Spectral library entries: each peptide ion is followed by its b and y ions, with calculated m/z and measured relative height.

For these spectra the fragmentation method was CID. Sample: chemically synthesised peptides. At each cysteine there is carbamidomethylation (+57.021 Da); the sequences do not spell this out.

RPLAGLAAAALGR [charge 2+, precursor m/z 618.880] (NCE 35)
175.119 2 y1
232.140 3 y2
254.161 3 b2
279.672 1 y6^2
340.216 4 b7^2
345.224 3 y3
367.245 5 b3
375.735 14 b8^2
411.253 17 b9^2
416.262 3 y4
438.282 4 b4
446.772 12 b10^2
487.299 7 y5
495.304 3 b5
503.314 4 b11^2
531.825 4 b12^2
540.830 18 y12^2
558.336 10 y6
608.388 4 b6
629.373 12 y7
679.425 7 b7
742.457 6 y8
750.462 13 b8
799.478 15 y9
821.499 18 b9
870.516 24 y10
892.536 38 b10
983.600 14 y11
1005.620 17 b11
1062.642 30 b12
1080.652 100 y12

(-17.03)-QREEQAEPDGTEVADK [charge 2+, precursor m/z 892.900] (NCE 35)
262.140 1 y2
333.177 7 y3
397.183 1 b3
432.245 8 y4
526.226 8 b4
533.725 2 b9^2
561.288 1 y5
630.291 1 y12^2
654.284 7 b5
662.336 3 y6
719.357 79 y7
725.321 15 b6
726.815 4 b13^2
759.334 2 y14^2
819.848 2 b15^2
834.384 10 y8
837.384 1 y15^2
854.364 99 b7
931.437 57 y9
951.417 6 b8
1060.479 2 y10
1066.444 100 b9
1123.465 4 b10
1131.516 4 y11
1224.513 2 b11
1259.575 1 y12
1353.555 13 b12
1388.618 1 y13
1452.624 10 b13
1523.661 7 b14
1638.688 16 b15

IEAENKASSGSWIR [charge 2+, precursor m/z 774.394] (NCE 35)
243.134 6 b2
288.203 2 y2
314.171 5 b3
443.214 7 b4
474.282 4 y3
494.241 1 b10^2
496.270 5 y9^2
537.757 1 b11^2
553.291 15 y10^2
557.257 4 b5
561.314 4 y4
617.812 3 y11^2
618.336 17 y5
653.331 83 y12^2
685.352 6 b6
687.338 1 b13^2
705.368 21 y6
717.852 15 y13^2
756.389 31 b7
792.400 66 y7
843.421 5 b8
863.437 100 y8
930.453 3 b9
987.474 1 b10
991.532 21 y9
1074.506 2 b11
1105.575 24 y10
1234.617 5 y11
1260.585 2 b12
1305.655 8 y12
1373.670 4 b13

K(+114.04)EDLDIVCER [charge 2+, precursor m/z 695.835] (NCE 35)
304.162 10 y2
358.167 1 b5^2
372.188 20 b2
464.192 86 y3
487.215 23 b3
563.261 85 y4
600.299 27 b4
676.345 56 y5
715.326 24 b5
791.372 63 y6
828.410 40 b6
904.456 41 y7
927.478 44 b7
1019.483 100 y8
1087.509 8 b8
1148.525 13 y9
1216.551 9 b9

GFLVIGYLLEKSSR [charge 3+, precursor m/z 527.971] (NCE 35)
205.097 8 b2
303.664 2 y5^2
318.181 18 b3
349.183 5 y3
360.206 6 y6^2
417.250 38 b4
477.278 5 y4
498.280 5 y8^2
583.332 100 y10^2
587.355 3 b6
606.321 6 y5
617.366 1 b11^2
632.867 35 y11^2
689.409 65 y12^2
719.405 6 y6
832.489 2 y7

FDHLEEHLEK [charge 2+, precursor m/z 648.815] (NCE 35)
263.103 6 b2
276.155 4 y2
389.239 5 y3
400.162 11 b3
454.698 2 b7^2
511.241 4 b8^2
513.246 7 b4
517.767 100 y8^2
526.298 9 y4
575.762 16 b9^2
642.288 5 b5
655.341 3 y5
771.331 6 b6
784.384 23 y6
897.468 18 y7
908.390 7 b7
1021.474 10 b8
1034.526 2 y8
1150.516 10 b9

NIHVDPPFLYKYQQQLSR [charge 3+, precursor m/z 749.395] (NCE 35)
262.151 1 y2
365.193 5 b3
461.741 1 y7^2
464.262 5 b4
503.294 1 y4
517.277 1 b9^2
525.788 2 y8^2
579.289 13 b5
607.320 2 y9^2
631.352 4 y5
662.856 1 b11^2
663.862 1 y10^2
676.341 2 b6
737.396 11 y11^2
759.411 4 y6
785.922 2 y12^2
808.417 1 b13^2
834.449 100 y13^2
891.962 23 y14^2
920.462 2 b8
922.474 9 y7
941.497 20 y15^2
1010.026 14 y16^2
1033.547 2 b9
1050.569 2 y8
1196.610 3 b10
1213.632 1 y9

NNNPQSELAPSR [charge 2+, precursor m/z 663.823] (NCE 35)
229.093 11 b2
262.151 1 y2
343.136 7 b3
359.204 100 y3
430.241 42 y4
492.759 9 y9^2
543.325 13 y5
549.781 14 y10^2
568.247 2 b5
606.802 4 y11^2
655.279 10 b6
672.367 6 y6
759.400 9 y7
784.322 4 b7
887.458 2 y8
897.406 16 b8
968.443 50 b9
984.511 58 y9
1098.554 12 y10